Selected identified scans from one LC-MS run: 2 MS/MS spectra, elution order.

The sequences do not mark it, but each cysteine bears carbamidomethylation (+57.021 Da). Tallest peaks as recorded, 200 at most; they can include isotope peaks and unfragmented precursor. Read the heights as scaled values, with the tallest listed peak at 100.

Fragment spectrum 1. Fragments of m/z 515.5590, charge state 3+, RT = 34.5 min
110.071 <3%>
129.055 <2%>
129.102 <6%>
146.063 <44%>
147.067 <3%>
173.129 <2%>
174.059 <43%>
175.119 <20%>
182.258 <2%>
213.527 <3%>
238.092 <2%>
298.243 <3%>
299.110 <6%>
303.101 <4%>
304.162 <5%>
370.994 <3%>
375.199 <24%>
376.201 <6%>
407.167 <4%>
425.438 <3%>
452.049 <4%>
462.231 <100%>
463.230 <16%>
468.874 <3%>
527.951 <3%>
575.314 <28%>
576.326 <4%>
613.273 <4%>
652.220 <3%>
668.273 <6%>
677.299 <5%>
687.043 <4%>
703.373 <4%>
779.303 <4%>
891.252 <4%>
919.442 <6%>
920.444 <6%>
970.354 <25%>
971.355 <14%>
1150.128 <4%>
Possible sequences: {"[Carbamyl]-MEANHSEQLSAER": "fairly high"}
PTMs: carbamylation on the N-terminus | Theoretical neutral mass: 1543.6685 Da | Species: Homo sapiens | Observed mass: 1543.655 Da
Annotated peaks: 175.119 y1, 304.162 y2, 375.199 y3, 462.231 y4, 575.314 y5, 703.373 y6, 919.442 y8, 677.299 y12-NH3²⁺, 110.071 imm. H, 376.201 y3+i, 463.230 y4+i, 920.444 y8+i

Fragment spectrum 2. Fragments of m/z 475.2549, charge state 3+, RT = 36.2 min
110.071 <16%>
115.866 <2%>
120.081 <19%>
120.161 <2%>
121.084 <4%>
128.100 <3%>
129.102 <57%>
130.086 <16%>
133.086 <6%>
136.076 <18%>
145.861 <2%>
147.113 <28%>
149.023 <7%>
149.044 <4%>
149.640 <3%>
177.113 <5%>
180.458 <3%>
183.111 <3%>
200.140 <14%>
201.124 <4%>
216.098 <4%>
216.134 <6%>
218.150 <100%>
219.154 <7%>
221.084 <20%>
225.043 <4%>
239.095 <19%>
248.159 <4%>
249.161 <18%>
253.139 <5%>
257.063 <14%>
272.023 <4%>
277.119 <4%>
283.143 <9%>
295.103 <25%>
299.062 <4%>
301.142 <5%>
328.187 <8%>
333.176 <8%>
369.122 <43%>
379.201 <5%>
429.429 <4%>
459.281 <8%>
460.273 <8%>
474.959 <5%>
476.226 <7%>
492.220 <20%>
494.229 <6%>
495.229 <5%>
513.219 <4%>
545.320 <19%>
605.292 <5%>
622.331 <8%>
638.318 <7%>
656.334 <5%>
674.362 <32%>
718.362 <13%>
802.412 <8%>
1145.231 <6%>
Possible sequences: {"HKDLQQQ[Deamidated]LVDAK": "fairly high", "HKDLQQ[Deamidated]QLVDAK": "very low"}
The doubt is over which residue is modified.
PTMs: deamidation on Q7 | Theoretical neutral mass: 1422.7467 Da | Species: Homo sapiens | Observed mass: 1422.743 Da
Annotated peaks, assuming the first: 147.113 y1, 218.150 y2, 333.176 y3, 545.320 y5, 674.362 y6, 622.331 b5, 129.102 y1-H2O, 130.086 y1-NH3, 200.140 y2-H2O, 201.124 y2-NH3, 605.292 b5-NH3, 328.187 internal LVD, 110.071 imm. H, 219.154 y2+i

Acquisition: The sample originates from Homo sapiens. For digestion, trypsin was used. Frag. method: HCD.